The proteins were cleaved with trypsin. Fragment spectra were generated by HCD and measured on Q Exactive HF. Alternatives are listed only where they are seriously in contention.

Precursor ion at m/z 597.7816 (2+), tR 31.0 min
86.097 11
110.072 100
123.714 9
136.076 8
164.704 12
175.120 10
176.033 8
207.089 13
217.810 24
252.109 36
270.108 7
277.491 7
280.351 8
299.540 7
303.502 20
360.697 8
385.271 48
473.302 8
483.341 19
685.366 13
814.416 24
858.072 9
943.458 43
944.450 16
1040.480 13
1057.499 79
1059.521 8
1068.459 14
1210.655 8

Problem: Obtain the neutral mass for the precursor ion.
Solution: 1193.549 Da, i.e. (m/z − 1.00728) × 2.

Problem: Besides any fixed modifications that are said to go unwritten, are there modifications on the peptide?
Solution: None.

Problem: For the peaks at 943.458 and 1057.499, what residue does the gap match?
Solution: The residue mass of asparagine (N) is 114.043, which matches the gap of 114.041.

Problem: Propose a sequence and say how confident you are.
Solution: HNEETVYFR
Match confidence: 0.99
Competing matches: n/a

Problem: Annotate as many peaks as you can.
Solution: H immonium at 110.072, Y immonium at 136.076, y1 at 175.120, b2 at 252.109, y5 at 685.366, y6 at 814.416, y7 at 943.458, y8-NH3 at 1040.480, y8 at 1057.499

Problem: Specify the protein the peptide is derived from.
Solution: Quaking related 58E-2, isoform A (qkr58E-2, Q9W254), residues 313 to 321.

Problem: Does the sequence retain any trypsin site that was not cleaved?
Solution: It has none.

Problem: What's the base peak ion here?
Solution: The peak at m/z 110.072 is H immonium: the immonium ion of histidine.

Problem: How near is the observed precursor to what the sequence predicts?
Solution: Expected m/z 597.7805; deviation +1.8 ppm.